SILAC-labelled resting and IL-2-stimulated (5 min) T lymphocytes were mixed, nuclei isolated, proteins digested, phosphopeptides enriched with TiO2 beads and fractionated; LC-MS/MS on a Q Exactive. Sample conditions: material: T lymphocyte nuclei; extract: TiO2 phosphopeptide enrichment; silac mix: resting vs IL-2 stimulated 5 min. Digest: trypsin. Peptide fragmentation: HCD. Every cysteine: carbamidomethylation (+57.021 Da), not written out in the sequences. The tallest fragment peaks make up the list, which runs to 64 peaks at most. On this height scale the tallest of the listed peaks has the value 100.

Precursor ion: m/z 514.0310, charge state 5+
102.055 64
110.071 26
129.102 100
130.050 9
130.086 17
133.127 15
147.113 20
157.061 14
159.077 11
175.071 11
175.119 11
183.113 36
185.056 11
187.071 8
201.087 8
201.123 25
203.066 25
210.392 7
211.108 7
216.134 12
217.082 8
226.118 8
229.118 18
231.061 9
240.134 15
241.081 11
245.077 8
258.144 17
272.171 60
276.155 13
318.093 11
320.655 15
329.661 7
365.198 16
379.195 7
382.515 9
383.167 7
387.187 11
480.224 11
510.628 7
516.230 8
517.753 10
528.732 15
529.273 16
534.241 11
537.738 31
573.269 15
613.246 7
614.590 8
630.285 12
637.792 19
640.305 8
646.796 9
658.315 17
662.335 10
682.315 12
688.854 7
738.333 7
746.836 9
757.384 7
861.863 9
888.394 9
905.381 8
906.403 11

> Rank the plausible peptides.
ERDKEVSDDEAEEKEDKEEEK
Probability correct: 99%

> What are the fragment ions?
102.055 -> a1, 129.102 -> y1-H2O, 130.086 -> y1-NH3, 147.113 -> y1, 175.071 -> int SD-CO, 185.056 -> int SD-H2O, 201.087 -> int EA, 201.123 -> int EV-CO, 203.066 -> int SD, 211.108 -> int EV-H2O, 217.082 -> int DE-CO, 229.118 -> int EV, 231.061 -> int DD, 245.077 -> int DE, 258.144 -> y2-H2O, 276.155 -> y2, 318.093 -> int SDD, 320.655 -> b5-H2O 2+, 329.661 -> b5 2+, 379.195 -> b6 2+, 383.167 -> b3-H2O, 387.187 -> y3-H2O, 480.224 -> b8 2+, 510.628 -> precursor-NH3 5+, 516.230 -> y4-H2O, 517.753 -> y8 2+, 528.732 -> b9-H2O 2+, 529.273 -> b4, 534.241 -> y4, 537.738 -> b9 2+, 573.269 -> y9-H2O 2+, 637.792 -> y10-H2O 2+, 640.305 -> b5-H2O, 646.796 -> y10 2+, 658.315 -> b5, 662.335 -> y5, 682.315 -> y11 2+, 746.836 -> y12 2+, 757.384 -> b6, 861.863 -> y14 2+, 888.394 -> y7-H2O, 905.381 -> y15 2+, 906.403 -> y7

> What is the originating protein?
Heat shock protein HSP 90-alpha (HSP90AA1, P07900), residues 225 to 245.

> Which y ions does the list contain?
y1, y2, y4, y5, y7, y8, y10, y11, y12, y14 and y15.